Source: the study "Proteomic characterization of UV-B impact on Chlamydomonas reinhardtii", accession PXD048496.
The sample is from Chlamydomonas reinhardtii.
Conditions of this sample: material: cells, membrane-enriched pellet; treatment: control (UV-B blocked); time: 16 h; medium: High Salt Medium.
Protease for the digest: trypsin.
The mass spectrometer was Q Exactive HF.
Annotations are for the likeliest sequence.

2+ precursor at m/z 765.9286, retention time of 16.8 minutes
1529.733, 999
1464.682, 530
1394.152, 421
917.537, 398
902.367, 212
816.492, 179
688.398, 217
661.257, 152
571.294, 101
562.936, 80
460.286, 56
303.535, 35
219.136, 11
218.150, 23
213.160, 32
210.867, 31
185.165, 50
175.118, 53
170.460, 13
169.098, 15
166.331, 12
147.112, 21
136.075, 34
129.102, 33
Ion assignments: y1 +R 175.118 | y4 +SVV 460.286 | y6 +VE 688.398 | y7 +K 816.492 | y8 +T 917.537 | b2 +LV 213.160 | b11-NH3++ 571.294 | a2 185.165
Hits:
1. LVDTNATKVESVVR | 90%
Formula: C65H115N19O23
Error: +0.9 ppm
Cleavages seen: 6 of 13
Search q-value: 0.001
Protein match: Large ribosomal subunit protein uL11c (CHLRE_10g423650v5, A8ICE4)
Taxon: Chlamydomonas reinhardtii
Neutral mass: 1529.843 Da
Residues whose order the peaks leave open: L1-V2, D3-A6, V9-E10, S11-V13